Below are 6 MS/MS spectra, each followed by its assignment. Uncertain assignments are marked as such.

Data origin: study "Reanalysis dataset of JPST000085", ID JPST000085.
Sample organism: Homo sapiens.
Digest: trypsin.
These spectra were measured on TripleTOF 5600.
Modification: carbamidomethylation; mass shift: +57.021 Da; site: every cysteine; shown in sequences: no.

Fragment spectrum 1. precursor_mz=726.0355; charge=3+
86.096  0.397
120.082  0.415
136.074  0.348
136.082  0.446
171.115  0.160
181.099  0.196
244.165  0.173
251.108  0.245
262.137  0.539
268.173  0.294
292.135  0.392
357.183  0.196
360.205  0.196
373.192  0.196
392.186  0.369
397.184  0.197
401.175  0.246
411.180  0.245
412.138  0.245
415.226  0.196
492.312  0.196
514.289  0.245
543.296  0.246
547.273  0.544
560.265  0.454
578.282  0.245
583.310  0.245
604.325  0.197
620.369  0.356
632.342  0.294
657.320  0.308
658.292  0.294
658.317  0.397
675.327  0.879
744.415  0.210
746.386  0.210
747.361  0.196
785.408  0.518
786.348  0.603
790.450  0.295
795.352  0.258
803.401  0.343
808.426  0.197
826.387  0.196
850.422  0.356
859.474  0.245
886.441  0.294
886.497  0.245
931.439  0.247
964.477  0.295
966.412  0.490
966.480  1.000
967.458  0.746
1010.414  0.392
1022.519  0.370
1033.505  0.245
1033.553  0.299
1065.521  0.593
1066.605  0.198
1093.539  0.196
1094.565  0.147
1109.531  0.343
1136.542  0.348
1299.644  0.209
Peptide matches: {"VSVLDYLSYAVYQQGDLDK": 0.99}
Formula: C99H150N22O33; Precursor neutral mass: 2175.085 Da
Assigned peaks: {"262.14": "y2 +DK", "547.27": "y5 +GDL", "675.33": "y6 +Q", "803.40": "y7 +Q", "1065.52": "y9 +VY", "1136.54": "y10 +A", "1299.64": "y11 +Y", "514.29": "b5", "790.45": "b7 +YL", "657.32": "y6-H2O", "658.29": "y6-NH3", "786.35": "y7-NH3", "560.27": "y10-NH3++", "1022.52": "b9-H2O", "1093.54": "b10-H2O", "86.10": "imm. L/I", "136.07": "imm. Y"}

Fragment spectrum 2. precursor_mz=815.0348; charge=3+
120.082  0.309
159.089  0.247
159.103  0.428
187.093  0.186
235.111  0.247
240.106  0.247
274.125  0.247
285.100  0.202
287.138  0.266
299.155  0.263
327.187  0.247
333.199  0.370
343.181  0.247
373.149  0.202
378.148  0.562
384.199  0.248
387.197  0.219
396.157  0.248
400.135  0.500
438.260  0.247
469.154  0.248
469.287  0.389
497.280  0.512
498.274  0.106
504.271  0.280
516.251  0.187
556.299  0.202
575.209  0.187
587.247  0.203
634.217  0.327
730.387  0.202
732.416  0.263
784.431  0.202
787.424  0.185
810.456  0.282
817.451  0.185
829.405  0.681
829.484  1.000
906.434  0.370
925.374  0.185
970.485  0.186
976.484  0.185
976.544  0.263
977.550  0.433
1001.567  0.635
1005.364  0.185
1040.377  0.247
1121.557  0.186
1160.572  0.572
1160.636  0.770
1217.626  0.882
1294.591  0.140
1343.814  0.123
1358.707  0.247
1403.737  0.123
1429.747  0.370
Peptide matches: {"EQCSFSWDWGPSFPTQGIWK": 0.60, "none of these": 0.40}
Precursor neutral mass: 2442.083 Da
Assigned peaks: {"333.20": "y2 +WK", "732.42": "y6", "829.48": "y7 +P", "976.54": "y8 +F", "1160.64": "y10 +PS", "1403.74": "y12 +WG", "925.37": "b7", "1040.38": "b8 +D", "240.11": "b2-H2O", "400.14": "b3-H2O", "120.08": "imm. F"}

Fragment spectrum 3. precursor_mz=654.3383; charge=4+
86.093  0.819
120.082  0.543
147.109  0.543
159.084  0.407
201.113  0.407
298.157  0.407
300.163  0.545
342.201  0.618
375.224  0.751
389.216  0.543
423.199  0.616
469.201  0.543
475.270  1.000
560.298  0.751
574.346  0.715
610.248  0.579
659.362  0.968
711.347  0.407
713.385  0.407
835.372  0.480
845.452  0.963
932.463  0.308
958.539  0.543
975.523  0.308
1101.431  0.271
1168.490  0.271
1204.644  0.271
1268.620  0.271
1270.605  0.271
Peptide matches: {"GLPQVKPETASVCSTTLWVGQLDK": 0.60, "none of these": 0.40}
Precursor neutral mass: 2613.324 Da
Assigned peaks: {"375.22": "y3 +LDK", "560.30": "y5 +GQ", "659.36": "y6 +V", "845.45": "y7 +W", "958.54": "y8 +L"}

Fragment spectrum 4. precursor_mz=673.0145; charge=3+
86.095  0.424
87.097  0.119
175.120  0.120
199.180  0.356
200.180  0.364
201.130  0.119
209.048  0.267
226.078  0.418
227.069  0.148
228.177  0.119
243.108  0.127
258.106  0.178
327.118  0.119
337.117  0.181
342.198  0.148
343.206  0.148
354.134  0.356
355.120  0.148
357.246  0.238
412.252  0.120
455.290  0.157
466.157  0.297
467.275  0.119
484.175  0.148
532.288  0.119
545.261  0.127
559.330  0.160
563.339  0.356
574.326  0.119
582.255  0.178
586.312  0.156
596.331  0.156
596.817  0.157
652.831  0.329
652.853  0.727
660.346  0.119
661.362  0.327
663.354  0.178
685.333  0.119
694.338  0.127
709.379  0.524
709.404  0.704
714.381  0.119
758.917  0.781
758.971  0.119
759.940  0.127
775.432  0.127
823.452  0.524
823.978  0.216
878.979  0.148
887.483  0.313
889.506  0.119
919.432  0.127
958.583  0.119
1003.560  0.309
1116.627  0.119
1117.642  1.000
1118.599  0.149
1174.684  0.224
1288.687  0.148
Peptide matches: {"ENQEVILEEVRDFQLR": 0.99}
Formula: C87H141N25O30; Precursor neutral mass: 2016.022 Da
Assigned peaks: {"175.12": "y1 +R", "563.34": "y4 +FQL", "467.28": "y7++ +VRD", "652.85": "y10++ +LEE", "709.40": "y11++ +I", "758.92": "y12++ +V", "823.45": "y13++ +E", "887.48": "y14++ +Q", "660.35": "y5-H2O", "878.98": "y14-NH3++", "226.08": "b2-H2O", "227.07": "b2-NH3", "354.13": "b3-H2O", "355.12": "b3-NH3", "484.18": "b4-NH3", "582.26": "b5-H2O", "455.29": "internal EVIL", "86.10": "imm. L/I"}

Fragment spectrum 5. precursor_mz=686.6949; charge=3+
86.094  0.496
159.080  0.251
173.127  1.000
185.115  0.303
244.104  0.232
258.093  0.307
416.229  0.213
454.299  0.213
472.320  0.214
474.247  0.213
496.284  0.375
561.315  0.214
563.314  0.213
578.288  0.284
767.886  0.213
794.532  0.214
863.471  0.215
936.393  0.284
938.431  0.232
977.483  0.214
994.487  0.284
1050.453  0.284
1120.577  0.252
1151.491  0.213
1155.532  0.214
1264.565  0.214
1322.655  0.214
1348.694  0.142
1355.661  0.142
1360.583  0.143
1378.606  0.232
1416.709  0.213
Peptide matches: {"AIIGVLLNLTNDNEWGSTK": 0.90}
Formula: C91H148N24O30; Precursor neutral mass: 2057.063 Da
Assigned peaks: {"578.29": "y5", "936.39": "y8 +DNE", "1050.45": "y9 +N", "1151.49": "y10 +T", "1264.57": "y11 +L", "1378.61": "y12 +N", "454.30": "b5", "1360.58": "y12-H2O", "86.09": "imm. L/I"}

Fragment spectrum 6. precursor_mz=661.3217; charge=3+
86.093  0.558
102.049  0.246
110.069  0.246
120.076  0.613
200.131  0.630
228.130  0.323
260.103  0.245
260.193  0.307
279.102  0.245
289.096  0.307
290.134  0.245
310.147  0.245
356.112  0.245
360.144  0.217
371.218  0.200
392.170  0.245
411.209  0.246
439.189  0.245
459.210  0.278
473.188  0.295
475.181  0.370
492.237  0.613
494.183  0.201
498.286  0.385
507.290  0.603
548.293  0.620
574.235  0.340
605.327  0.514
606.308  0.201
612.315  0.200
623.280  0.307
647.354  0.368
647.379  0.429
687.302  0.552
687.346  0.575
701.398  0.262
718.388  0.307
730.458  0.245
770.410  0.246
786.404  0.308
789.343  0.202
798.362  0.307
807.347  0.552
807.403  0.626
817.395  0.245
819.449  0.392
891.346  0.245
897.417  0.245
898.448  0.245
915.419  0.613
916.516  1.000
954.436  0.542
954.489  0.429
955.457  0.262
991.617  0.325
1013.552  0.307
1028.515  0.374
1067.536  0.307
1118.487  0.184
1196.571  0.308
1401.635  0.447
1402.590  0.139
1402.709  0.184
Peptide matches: {"VTEEDIVELFCVCGALK": 0.99}
Formula: C86H140N20O29S2; Precursor neutral mass: 1980.943 Da
Assigned peaks: {"260.19": "y2 +LK", "548.29": "y5 +CGA", "647.35": "y6 +V", "954.44": "y8 +FC", "1067.54": "y9 +L", "1196.57": "y10 +E", "459.21": "b4", "574.24": "b5 +D", "786.40": "b7 +IV", "915.42": "b8 +E", "1028.52": "b9 +L", "897.42": "b8-H2O", "289.10": "internal CGA"}